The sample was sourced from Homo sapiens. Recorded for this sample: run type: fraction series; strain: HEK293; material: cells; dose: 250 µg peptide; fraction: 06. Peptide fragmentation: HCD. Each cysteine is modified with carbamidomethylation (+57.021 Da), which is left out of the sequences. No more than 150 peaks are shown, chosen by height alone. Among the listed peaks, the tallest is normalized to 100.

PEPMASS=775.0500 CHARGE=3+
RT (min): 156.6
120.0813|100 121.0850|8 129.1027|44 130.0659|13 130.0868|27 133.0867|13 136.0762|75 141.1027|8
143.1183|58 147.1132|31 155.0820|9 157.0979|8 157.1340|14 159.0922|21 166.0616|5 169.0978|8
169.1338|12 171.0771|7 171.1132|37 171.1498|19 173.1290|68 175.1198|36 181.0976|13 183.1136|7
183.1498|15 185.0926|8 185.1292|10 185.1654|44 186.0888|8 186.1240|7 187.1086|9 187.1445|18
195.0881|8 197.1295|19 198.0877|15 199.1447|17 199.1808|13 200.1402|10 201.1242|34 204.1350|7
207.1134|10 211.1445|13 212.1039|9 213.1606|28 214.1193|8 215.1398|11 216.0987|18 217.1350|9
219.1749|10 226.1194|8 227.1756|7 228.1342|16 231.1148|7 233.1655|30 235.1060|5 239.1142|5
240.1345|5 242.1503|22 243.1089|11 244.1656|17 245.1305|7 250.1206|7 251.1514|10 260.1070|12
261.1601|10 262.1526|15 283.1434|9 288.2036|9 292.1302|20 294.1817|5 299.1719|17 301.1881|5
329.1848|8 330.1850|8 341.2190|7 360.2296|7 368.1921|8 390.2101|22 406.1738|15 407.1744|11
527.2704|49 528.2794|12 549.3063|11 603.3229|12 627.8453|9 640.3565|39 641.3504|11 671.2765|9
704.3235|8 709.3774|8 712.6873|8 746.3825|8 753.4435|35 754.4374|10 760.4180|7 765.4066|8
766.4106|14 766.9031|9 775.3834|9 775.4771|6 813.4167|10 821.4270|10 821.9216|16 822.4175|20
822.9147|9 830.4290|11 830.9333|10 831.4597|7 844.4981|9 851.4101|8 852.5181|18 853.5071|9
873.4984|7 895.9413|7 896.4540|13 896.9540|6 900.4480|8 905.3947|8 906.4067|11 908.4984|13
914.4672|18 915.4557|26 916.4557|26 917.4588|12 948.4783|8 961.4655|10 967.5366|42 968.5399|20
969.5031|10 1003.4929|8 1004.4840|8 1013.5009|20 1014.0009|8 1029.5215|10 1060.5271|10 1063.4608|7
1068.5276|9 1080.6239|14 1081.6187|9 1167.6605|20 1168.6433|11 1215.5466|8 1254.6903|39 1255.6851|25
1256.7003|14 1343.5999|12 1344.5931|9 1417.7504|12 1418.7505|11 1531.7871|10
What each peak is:
mz,ion
175.1198,y1
262.1526,y2
390.2101,y3
527.2704,y4
640.3565,y5
753.4435,y6
852.5181,y7
967.5366,y8
1080.6239,y9
1167.6605,y10
1254.6903,y11
627.8453,y11 2+
1417.7504,y12
709.3774,y12 2+
1531.7871,y13
766.4106,y13 2+
830.4290,y14 2+
895.9413,y15 2+
171.1132,b2
299.1719,b3
906.4067,b8
821.4270,y14-H2O 2+
821.9216,y14-NH3 2+
1004.4840,y17-NH3 2+
1068.5276,y18-NH3 2+
368.1921,b4-H2O
143.1183,a2
329.1848,internal IQS
406.1738,internal QNY
407.1744,internal FMQ
120.0813,imm. F
136.0762,imm. Y
121.0850,imm. F M+1
822.4175,y14-NH3 2+ M+1
822.9147,y14-NH3 2+ M+2
830.9333,y14 2+ M+1
968.5399,y8 M+1
1081.6187,y9 M+1
1255.6851,y11 M+1
1418.7505,y12 M+1
Putative peptide: GIQSFMQNYSSIDVLLHQSR
How sure: strong, 90%
Not ruled out: n/a
Modifications: none
Molecular formula: C101H159N29O32S
Precursor error: -6.2 ppm
Taxon: Homo sapiens
Order not shown by the fragments: G1-I2, S4-F5